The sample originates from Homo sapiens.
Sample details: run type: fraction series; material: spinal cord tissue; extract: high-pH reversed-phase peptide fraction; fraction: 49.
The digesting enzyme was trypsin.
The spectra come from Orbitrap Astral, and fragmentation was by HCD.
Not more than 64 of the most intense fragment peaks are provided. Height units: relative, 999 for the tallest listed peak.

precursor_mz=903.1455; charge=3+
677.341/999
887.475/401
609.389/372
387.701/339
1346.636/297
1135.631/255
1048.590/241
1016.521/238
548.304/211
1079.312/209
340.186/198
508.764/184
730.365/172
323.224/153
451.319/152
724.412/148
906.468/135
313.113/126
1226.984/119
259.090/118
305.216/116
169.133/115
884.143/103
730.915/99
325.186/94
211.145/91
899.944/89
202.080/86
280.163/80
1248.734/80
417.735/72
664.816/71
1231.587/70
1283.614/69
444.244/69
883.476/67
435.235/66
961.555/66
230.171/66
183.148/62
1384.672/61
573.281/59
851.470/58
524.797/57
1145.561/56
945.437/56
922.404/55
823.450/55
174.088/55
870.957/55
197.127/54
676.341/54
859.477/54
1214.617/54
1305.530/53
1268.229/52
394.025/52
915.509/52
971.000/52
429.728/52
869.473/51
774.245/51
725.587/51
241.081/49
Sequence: (tmtpro)-GGEEPIEESNILSPVQDGTK(tmtpro)
ID confidence: 0.99
Mods: a TMTpro tag on the N-terminus and a TMTpro tag on K20
Chemical formula: C104[13C]14H193N25[15N]4O42
Precursor error: -2.3 ppm
Cleavages seen: 11 of 19
Protein match: Inositol 1,4,5-trisphosphate-gated calcium channel ITPR2 (ITPR2, Q14571)
Location: 1148-1167
Taxon: Homo sapiens
Annotated peaks:
int. PV-CO 169.13
int. SN-CO 174.09
int. PI-CO 183.15
int. PV 197.13
int. SN 202.08
int. PI 211.15
int. EE-H2O 241.08
int. EE 259.09
tag ion 305.22
int. PVQ 325.19
int. EPI 340.19
y5-H2O(2+) 417.74
y1 451.32
y7(2+) 524.80
b3 548.30
y3 609.39
b4 677.34
y4 724.41
a6 859.48
b6-H2O 869.47
b6 887.48
b7 1016.52
y7 1048.59
y8 1135.63
b8 1145.56
b10 1346.64